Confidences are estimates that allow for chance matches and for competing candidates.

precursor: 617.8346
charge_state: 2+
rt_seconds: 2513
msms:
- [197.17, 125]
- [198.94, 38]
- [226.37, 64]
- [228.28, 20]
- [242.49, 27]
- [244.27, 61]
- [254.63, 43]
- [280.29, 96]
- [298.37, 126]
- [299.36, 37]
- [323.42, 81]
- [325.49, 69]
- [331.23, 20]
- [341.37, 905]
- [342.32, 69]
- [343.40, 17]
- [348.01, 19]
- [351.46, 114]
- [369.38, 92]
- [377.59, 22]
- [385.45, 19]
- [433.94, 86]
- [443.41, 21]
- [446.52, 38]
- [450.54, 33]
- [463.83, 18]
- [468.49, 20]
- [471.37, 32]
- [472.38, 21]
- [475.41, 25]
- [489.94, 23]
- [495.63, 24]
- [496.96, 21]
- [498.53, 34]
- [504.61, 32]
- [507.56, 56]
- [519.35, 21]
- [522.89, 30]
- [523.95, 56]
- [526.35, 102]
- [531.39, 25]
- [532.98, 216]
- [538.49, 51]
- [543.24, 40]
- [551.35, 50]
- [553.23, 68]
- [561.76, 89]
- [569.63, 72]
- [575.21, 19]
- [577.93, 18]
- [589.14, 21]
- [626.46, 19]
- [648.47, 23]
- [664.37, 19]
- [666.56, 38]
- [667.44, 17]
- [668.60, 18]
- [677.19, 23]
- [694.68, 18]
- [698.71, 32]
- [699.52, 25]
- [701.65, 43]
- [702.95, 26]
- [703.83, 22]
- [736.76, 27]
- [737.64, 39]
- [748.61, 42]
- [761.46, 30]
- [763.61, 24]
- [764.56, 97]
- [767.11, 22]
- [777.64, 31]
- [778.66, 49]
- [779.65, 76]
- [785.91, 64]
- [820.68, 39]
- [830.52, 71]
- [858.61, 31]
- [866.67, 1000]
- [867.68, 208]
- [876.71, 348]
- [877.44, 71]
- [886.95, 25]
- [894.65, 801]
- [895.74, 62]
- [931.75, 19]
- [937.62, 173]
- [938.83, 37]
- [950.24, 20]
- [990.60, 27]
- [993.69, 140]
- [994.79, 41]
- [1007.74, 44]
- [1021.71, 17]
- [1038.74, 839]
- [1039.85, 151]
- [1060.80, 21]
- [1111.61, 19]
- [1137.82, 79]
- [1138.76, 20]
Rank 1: PVTAPAELDPPK
Reliability: 0.99
Other candidates: none in contention
Modifications: none
Explained intensity: 65%
Cleavages seen: 8 of 11
Protein: Period circadian protein (per, P07663)
Location: 631-642
Organism: Drosophila melanogaster
Observed mass: 1233.655 Da
Order taken from the database: P5-E7, P11-K12
Explained peaks: {"b2": 197.17, "y2-H2O": 226.37, "y2": 244.27, "b3-H2O": 280.29, "b3": 298.37, "y3-H2O": 323.42, "y3": 341.37, "b4-H2O": 351.46, "b4": 369.38, "y8(2+)": 433.94, "b7-H2O": 648.47, "b7": 666.56, "b7 13C": 667.44, "b8": 779.65, "y8": 866.67, "y8 13C": 867.68, "b9-H2O": 876.71, "b9": 894.65, "b9 13C": 895.74, "y9": 937.62, "y10": 1038.74, "y10 13C": 1039.85, "y11": 1137.82, "y11 13C": 1138.76}

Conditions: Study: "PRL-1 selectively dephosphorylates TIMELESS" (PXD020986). The sample comes from Drosophila melanogaster. Recorded for this sample: strain: S2; material: cells, immunoprecipitated gel band. Proteolysis: trypsin. MS instrument: LTQ Orbitrap Elite | fragmentation: CID. Fragment tolerance: 0.5 m/z.